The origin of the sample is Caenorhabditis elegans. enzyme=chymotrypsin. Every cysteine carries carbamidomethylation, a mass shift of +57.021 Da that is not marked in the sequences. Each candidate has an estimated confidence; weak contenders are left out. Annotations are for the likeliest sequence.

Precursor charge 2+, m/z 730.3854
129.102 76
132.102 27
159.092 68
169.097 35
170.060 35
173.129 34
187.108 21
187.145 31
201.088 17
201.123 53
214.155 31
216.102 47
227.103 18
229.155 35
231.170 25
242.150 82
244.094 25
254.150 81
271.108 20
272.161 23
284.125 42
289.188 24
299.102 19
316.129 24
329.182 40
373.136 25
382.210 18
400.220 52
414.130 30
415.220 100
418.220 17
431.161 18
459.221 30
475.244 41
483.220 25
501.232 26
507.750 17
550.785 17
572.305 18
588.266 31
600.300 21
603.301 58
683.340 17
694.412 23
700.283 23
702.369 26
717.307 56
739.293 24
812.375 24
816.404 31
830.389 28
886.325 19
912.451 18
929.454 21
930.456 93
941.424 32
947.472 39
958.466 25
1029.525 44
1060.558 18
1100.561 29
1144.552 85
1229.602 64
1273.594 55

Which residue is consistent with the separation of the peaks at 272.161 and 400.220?
Between the peaks lies a gap of 128.059, matching glutamine (Q), for which the residue mass is 128.059.

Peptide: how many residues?
13 residues.

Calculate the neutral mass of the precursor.
It is 1458.756 Da, since (m/z − 1.00728) × 2 gives that value.

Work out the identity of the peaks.
132.102	y1
231.170	y2
254.150	b3-H2O
272.161	b3
329.182	int. SIQ
373.136	int. NEE
382.210	b4-H2O
400.220	b4
459.221	int. SEKN
501.232	int. EKNE
550.785	b10++
603.301	y5
929.454	y8-H2O
947.472	y8
1060.558	y9
1100.561	b10
1229.602	b11

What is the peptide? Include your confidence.
ASIQISEKNEEVL 99%

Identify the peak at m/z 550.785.
Peak at m/z 550.785, assigned b10++: the first 10 residues (ASIQISEKNE), charge 2+.